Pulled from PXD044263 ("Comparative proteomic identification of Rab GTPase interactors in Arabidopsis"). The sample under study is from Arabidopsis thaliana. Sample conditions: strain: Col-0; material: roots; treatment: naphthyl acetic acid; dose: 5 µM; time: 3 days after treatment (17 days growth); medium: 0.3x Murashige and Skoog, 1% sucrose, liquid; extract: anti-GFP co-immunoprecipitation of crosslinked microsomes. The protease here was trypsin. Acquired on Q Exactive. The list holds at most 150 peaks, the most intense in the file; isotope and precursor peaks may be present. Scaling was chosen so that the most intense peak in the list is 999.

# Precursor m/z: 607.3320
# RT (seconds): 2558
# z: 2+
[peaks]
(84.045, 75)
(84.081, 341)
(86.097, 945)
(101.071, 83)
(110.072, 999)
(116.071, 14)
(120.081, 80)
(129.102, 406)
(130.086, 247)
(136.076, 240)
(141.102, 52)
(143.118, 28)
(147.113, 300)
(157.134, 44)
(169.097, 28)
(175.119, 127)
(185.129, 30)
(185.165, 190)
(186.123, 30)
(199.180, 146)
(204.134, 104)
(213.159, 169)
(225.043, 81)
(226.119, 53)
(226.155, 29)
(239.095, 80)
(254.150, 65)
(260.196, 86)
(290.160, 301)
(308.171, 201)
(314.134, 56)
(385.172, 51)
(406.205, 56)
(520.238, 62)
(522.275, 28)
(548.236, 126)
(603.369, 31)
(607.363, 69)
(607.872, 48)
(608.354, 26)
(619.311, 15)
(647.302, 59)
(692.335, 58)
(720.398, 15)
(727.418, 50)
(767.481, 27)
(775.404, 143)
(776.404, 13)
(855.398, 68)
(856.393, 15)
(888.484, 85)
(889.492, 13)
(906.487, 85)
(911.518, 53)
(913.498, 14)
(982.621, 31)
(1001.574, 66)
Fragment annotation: 147.11 y1, 260.20 y2, 906.49 y8, 522.28 y9 2+, 308.17 b3, 692.34 b7, 855.40 b8, 129.10 y1-H2O, 130.09 y1-NH3, 888.48 y8-H2O, 290.16 b3-H2O, 143.12 a2, 185.17 int VI-CO, 213.16 int VI, 314.13 int PDT, 385.17 int PDTA, 548.24 int PDTAY, 647.30 int PDTAYV, 84.08 imm. K-NH3, 86.10 imm. L/I, 110.07 imm. H, 136.08 imm. Y, 856.39 b8 isotope, 889.49 y8-H2O isotope
Candidate peptides: {"GLHPDTAYVIK": 0.99}
Modifications: none; Formula: C56H88N14O16; Calculated monoisotopic mass: 1212.6503 Da; Error: -0.7 ppm; Matched intensity: 73%; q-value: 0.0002; Observed mass: 1212.649 Da; Order taken from the database: G1-L2, P4-A7